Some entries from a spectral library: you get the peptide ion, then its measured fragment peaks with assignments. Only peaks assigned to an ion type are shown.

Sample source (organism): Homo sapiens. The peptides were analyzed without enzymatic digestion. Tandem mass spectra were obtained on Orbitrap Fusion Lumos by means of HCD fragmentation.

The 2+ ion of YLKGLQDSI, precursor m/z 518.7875
132.102 468 y1
136.076 999 imm(Y)
175.071 91 int. DS-CO
201.124 109 y2-H2O
203.066 161 int. DS
219.134 466 y2
249.160 929 a2
277.154 218 b2
316.150 105 y3-H2O
409.724 143 b7 2+
453.239 97 b8 2+
575.355 167 b5
703.414 263 b6
742.411 286 y7-H2O
760.421 769 y7
818.440 391 b7
873.503 229 y8
887.463 127 b8-H2O
905.473 278 b8
Chance of being right: 0.99

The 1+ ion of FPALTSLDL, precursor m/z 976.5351
120.081 123 imm(F)
141.102 98 int. PA-CO
169.097 430 int. PA
217.133 316 a2
245.128 607 b2
247.129 86 y2
282.181 685 int. PAL
316.149 77 int. SLD
316.166 999 b3
383.229 285 int. PALT
401.254 506 a4
417.199 124 int. TSLD
429.250 389 b4
470.260 70 int. PALTS
502.302 171 a5
512.287 189 b5-H2O
530.298 238 b5
599.322 244 b6-H2O
617.330 103 b6
712.404 163 b7-H2O
829.462 81 y8
845.439 281 b8
Chance of being right: 0.99

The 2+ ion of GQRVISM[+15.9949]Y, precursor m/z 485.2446
136.076 730 imm(Y)
182.081 422 y1
265.118 174 y2-CH4SO
329.116 182 y2
342.189 196 b3
416.149 164 y3
441.257 271 b4
453.246 999 parent-CH4SO 2+
526.346 406 a5
554.341 942 b5
623.362 394 b6-H2O
641.377 475 b6
724.410 239 b7-CH4SO
788.408 544 b7
Chance of being right: 0.99

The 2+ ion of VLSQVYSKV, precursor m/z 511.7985
136.076 293 imm(Y)
173.128 85 int. LS-CO
185.165 865 a2
201.124 120 int. LS
213.160 354 b2
216.098 175 int. SQ
216.134 118 int. SK
246.181 124 y2
315.167 176 int. SQV
333.213 167 y3
379.197 88 int. YSK
496.277 317 y4
595.346 213 y5
690.378 320 b6
792.425 96 y7-H2O
810.436 999 y7
923.520 239 y8
Chance of being right: 0.99

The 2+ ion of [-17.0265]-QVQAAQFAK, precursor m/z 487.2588
120.081 253 imm(F)
129.102 129 y1-H2O
147.113 182 y1
183.113 670 a2
200.103 122 int. QA
201.123 127 y2-NH3
211.108 233 b2
218.150 226 y2
228.134 107 int. VQ
271.140 112 int. QAA
339.166 977 b3
347.171 98 int. AQF
365.218 397 y3
410.203 319 b4
475.266 115 y4-H2O
476.250 178 y4-NH3
493.277 258 y4
564.314 759 y5
635.351 999 y6
746.383 336 y7-NH3
763.411 107 y7
Chance of being right: 0.99